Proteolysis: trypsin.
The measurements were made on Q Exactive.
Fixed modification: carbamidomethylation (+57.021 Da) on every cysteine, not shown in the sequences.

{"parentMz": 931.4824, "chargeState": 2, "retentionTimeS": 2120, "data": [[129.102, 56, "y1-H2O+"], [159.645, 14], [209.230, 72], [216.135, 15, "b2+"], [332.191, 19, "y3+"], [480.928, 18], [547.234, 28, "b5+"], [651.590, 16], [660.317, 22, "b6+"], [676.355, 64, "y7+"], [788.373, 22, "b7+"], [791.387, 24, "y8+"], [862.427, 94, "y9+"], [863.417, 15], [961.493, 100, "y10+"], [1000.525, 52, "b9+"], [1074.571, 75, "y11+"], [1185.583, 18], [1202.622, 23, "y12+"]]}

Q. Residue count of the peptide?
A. Peptide length = 18 residues.

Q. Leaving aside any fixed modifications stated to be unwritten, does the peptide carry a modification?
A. Negative.

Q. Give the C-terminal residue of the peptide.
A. Lysine, K.

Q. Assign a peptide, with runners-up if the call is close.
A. SKDTDIQLVADGTSVNAK (99%)

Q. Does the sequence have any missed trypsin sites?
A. Yes: after K2 (1 in all).

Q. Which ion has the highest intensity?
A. Assignment for m/z 961.493: y10+, i.e. the last 10 residues (VADGTSVNAK), charge 1+.

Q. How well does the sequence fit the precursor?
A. theoretical_mz=931.4787; error=+4.0 ppm.

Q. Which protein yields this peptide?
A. Sulfonate/nitrate/taurine ABC transporter periplasmic protein (RAM_43795, A0A9R0P6V8), residues 114 to 131.